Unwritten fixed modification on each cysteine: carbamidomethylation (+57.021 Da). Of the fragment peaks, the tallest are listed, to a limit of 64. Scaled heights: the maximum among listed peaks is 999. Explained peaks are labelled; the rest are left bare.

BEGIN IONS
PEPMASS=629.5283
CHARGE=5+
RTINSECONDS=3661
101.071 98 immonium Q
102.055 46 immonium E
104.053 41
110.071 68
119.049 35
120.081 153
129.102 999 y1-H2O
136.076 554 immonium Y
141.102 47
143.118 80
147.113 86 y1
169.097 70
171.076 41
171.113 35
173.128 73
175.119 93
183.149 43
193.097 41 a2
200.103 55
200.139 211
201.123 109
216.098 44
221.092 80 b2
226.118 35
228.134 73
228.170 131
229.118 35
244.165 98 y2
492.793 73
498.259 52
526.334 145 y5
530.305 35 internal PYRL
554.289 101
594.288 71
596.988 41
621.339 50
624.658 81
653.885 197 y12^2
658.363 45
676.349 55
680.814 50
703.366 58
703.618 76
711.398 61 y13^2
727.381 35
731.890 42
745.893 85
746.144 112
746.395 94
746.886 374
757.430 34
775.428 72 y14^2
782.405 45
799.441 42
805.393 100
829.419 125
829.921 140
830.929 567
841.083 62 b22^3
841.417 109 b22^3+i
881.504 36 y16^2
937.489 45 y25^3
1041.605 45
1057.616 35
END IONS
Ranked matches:
1. YGISDECKSDKVVIQDPYRLPGPPGKPK, probability 90%
From protein: Titin (TTN, Q8WZ42) | Position in protein: 16506-16533 | Observed mass: 3142.605 Da

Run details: Organism(s): Homo sapiens. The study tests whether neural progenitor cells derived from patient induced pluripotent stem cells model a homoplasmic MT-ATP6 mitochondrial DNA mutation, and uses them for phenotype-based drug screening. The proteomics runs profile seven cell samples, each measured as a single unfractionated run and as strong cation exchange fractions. Protein digestion was performed with trypsin. Peptides were fragmented with HCD.